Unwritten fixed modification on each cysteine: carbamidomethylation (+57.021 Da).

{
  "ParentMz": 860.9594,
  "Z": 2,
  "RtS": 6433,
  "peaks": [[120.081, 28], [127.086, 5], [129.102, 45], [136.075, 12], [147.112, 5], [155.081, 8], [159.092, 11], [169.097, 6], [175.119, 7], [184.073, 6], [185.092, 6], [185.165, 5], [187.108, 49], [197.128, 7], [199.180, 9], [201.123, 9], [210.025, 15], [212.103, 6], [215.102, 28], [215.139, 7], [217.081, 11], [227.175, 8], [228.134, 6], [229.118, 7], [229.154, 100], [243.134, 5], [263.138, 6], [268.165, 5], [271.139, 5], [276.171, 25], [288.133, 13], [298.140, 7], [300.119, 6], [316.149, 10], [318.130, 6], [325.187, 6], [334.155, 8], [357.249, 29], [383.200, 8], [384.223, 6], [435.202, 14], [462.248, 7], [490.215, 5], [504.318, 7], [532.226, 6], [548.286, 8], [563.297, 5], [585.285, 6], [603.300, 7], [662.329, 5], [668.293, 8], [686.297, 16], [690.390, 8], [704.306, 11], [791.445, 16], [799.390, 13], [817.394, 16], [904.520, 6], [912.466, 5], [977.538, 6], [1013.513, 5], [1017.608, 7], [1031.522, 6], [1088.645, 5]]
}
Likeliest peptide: DVTDTTALITWFKPL, probability 0.99
PTMs: none
Calculated monoisotopic mass: 1719.9083 Da
Precursor error: -2.4 ppm
Matched intensity: 71%
Backbone bonds with an ion: 11 of 14
Protein: Tenascin (TNC, P24821)
Assignments: y2 229.154, a2 187.108, y3 357.249, b2 215.102, immonium F 120.081, internal FK 276.171, b7-H2O 686.297, y6 791.445, b8 817.394, internal TWF 435.202, b8-H2O 799.390, internal TW 288.133, immonium W 159.092, internal TD 217.081, b7 704.306, b3 316.149, internal LI-CO 199.180, internal VT 201.123, internal ITWF 548.286, internal LI 227.175, internal WF 334.155, y5 690.390, internal IT-H2O 197.128, y8 1017.608, b3-H2O 298.140, internal WFK 462.248, internal IT 215.139, y4 504.318, y7 904.520, internal TDT-H2O 300.119, b10 1031.522, b5 532.226, internal TDT 318.130, b9-H2O 912.466, internal TWFK 563.297, y9 1088.645, b10-H2O 1013.513

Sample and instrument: Taxonomy: Homo sapiens. Experimental condition: material: lung tissue; clinical group: adjacent non-malignant lung tissue; method: nanoLC-MS/MS, Q Exactive Plus, data-dependent, label-free. Fragmentation technique: HCD.